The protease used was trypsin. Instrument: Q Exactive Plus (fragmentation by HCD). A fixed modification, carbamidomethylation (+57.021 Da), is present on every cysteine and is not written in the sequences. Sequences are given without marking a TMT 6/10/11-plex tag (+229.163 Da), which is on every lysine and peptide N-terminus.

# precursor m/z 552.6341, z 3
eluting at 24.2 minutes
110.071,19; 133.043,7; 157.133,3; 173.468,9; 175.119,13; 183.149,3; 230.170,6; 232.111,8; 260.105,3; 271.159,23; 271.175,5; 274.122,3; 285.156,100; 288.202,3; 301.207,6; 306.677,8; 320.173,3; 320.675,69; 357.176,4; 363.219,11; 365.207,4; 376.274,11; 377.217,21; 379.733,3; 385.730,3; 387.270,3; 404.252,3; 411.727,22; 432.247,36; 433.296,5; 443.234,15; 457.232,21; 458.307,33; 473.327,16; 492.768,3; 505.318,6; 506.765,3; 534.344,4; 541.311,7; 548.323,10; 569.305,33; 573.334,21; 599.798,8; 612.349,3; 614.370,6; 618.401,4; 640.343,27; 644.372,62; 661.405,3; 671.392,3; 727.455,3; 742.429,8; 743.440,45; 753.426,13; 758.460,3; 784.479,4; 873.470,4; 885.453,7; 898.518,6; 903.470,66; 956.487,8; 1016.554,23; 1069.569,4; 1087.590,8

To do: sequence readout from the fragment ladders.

With a charge of 3+, the precursor at m/z 552.6341 amounts to 1654.880 Da as a neutral molecule.

Stepping through the y ions from the C-terminus, beginning from water plus a proton (19.018):
y1 175.119: +156.101 = R
y2 288.202: +113.083 = L/I
y3 387.270: +99.068 = V
y4 458.307: +71.037 = A
y5 573.334: +115.027 = D
y6 644.372: +71.038 = A
y7 743.440: +99.068 = V
y8 903.470: +160.030 = C(+57.02)
y9 1016.554: +113.084 = L/I
y10 1087.590: +71.036 = A
MH+ minus the last y ion: 568.30 = a stretch that the mass alone does not identify

Reading from the N-terminal end, the b series starts at a proton (1.007):
b1 301.207: +300.200 = A with the terminal +229.16
b2 432.247: +131.040 = M
b3 569.305: +137.058 = H
b4 640.343: +71.038 = A
b5 753.426: +113.083 = L/I

Peptide: AMHALCVADAVLR | calculated mass: 1654.885 Da. The mass differences alone cannot distinguish L from I.

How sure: very high, 99%
Assigned peaks:
ion	m/z
imm(H)	110.071
imm(C(cam))	133.043
y1	175.119
cleaved tag	230.170
CV-CO internal	232.111
CV internal	260.105
y2-NH3	271.175
LC internal	274.122
b3 2+	285.156
y2	288.202
b1	301.207
b4 2+	320.675
VADA internal	357.176
y7-H2O 2+	363.219
b5 2+	377.217
y3	387.270
a2	404.252
b2	432.247
y8-H2O 2+	443.234
b6 2+	457.232
y4	458.307
b7 2+	506.765
a3	541.311
b3	569.305
y5	573.334
b9 2+	599.798
a4	612.349
b4	640.343
y6	644.372
y7	743.440
b5	753.426
y8-H2O	885.453
y8	903.470
y9	1016.554
y10	1087.590